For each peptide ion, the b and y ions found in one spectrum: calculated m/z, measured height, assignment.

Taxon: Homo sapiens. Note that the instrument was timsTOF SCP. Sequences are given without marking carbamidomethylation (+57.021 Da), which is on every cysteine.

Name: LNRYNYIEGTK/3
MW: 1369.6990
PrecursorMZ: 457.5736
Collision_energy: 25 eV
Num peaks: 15
305.182 85 y3
331.174 81 b5 2+
384.235 70 b3
412.706 98 b6 2+
412.711 66 y7 2+
434.225 99 y4
547.299 73 b4
547.309 100 y5
572.293 56 y9 2+
629.315 94 y10 2+
661.342 47 b5
710.372 60 y6
824.405 35 b6
824.415 47 y7
937.489 33 b7

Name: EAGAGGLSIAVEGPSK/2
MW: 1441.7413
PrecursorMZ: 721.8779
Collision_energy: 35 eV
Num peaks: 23
234.145 15 y2
258.108 34 b3
329.146 29 b4
331.198 30 y3
386.167 30 b5
388.219 60 y4
443.188 36 b6
517.262 46 y5
556.273 38 b7
616.330 100 y6
643.305 18 b8
687.367 85 y7
756.389 23 b9
800.451 56 y8
827.426 39 b10
887.483 67 y9
926.494 14 b11
1000.567 32 y10
1055.537 5 b12
1057.589 24 y11
1112.558 18 b13
1114.610 40 y12
1242.669 14 y14

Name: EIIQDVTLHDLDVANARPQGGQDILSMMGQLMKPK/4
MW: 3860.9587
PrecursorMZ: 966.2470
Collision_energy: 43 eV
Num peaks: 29
243.134 44 b2
244.166 42 y2
372.261 41 y3
401.236 54 y7 2+
466.756 76 y8 2+
484.277 38 b4
503.301 50 y4
532.277 44 y9 2+
575.793 100 y10 2+
599.304 7 b5
616.385 45 y5
632.335 47 y11 2+
688.877 58 y12 2+
696.854 7 b12 2+
698.372 54 b6
744.444 82 y6
799.420 22 b7
801.465 46 y7
810.419 45 y14 2+
867.441 68 y16 2+
932.506 63 y8
979.997 67 y18 2+
1049.563 33 b9
1063.546 42 y9
1150.578 23 y10
1164.589 82 b10
1186.104 46 y22 2+
1243.617 47 b23 2+
1392.701 31 b12

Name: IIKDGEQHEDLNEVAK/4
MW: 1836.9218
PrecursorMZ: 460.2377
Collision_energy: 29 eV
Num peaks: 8
317.218 78 y3
446.261 94 y4
461.243 100 b8 2+
527.762 86 y9 2+
560.304 33 y5
583.278 80 b10 2+
656.361 50 b6
784.420 85 b7

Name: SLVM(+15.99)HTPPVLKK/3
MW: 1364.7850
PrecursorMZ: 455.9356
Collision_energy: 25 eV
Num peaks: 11
275.208 70 y2
341.237 74 y6 2+
343.171 97 b6 2+
388.292 100 y3
460.290 83 y8 2+
487.360 19 y4
533.807 88 y9 2+
583.342 75 y10 2+
584.413 63 y5
681.466 49 y6
782.513 39 y7

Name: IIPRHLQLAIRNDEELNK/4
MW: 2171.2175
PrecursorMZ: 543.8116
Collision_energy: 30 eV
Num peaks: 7
374.240 45 y3
601.312 100 y10 2+
617.388 65 b5
657.854 81 y11 2+
730.472 60 b6
778.426 90 y13 2+
861.395 38 y7

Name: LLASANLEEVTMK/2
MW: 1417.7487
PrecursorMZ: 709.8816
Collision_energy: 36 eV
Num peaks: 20
227.175 100 b2
278.153 43 y2
298.213 39 b3
379.201 39 y3
385.245 78 b4
456.282 38 b5
478.269 74 y4
570.325 27 b6
607.312 72 y5
683.409 68 b7
736.355 70 y6
812.451 34 b8
849.439 71 y7
941.494 41 b9
963.482 55 y8
1034.519 26 y9
1040.562 21 b10
1121.551 42 y10
1192.588 87 y11
1305.672 29 y12

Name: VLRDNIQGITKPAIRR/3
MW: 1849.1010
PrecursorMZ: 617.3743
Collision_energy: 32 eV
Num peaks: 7
484.288 41 b4
506.325 54 y9 2+
515.341 56 y4
612.394 71 y5
626.896 50 y11 2+
741.431 100 y13 2+
1110.627 8 b10

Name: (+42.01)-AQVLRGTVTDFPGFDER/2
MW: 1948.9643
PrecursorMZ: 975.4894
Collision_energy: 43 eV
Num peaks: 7
623.278 100 y5
720.331 55 y6
867.400 80 y7
982.427 81 y8
1083.579 77 b10
1182.543 87 y10
1340.612 19 y12

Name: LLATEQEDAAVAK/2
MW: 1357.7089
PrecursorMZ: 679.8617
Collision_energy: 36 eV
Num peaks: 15
218.150 78 y2
227.175 61 b2
298.213 100 b3
317.218 85 y3
388.255 85 y4
399.260 41 b4
459.293 48 y5
528.303 49 b5
574.320 87 y6
656.361 60 b6
703.362 52 y7
831.421 80 y8
960.463 26 y9
1061.511 40 y10
1132.548 58 y11

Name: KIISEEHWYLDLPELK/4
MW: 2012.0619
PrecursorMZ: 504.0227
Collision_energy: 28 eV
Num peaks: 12
260.197 75 y2
389.239 60 y3
419.227 79 b7 2+
486.292 100 y4
512.267 99 b8 2+
571.345 78 b5
593.798 77 b9 2+
599.376 41 y5
650.340 75 b10 2+
707.854 79 b11 2+
714.403 33 y6
837.446 36 b7

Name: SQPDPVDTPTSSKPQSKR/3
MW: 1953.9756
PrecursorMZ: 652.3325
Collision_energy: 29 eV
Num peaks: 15
428.178 22 b4
509.786 69 y9 2+
525.230 53 b5
558.312 15 y10 2+
608.836 72 y11 2+
615.357 34 y5
666.349 49 y12 2+
715.884 59 y13 2+
764.410 40 y14 2+
821.923 28 y15 2+
830.484 22 y7
840.373 38 b8
870.450 100 y16 2+
1018.564 21 y9
1115.617 39 y10

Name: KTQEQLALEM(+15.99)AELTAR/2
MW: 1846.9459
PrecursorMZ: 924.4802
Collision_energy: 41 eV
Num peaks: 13
347.204 82 y3
460.288 79 y4
487.251 100 b4
589.330 76 y5
615.310 58 b5
660.367 88 y6
728.394 46 b6
799.431 59 b7
912.515 58 b8
936.445 51 y8
1049.530 60 y9
1120.567 24 y10
1388.673 44 b12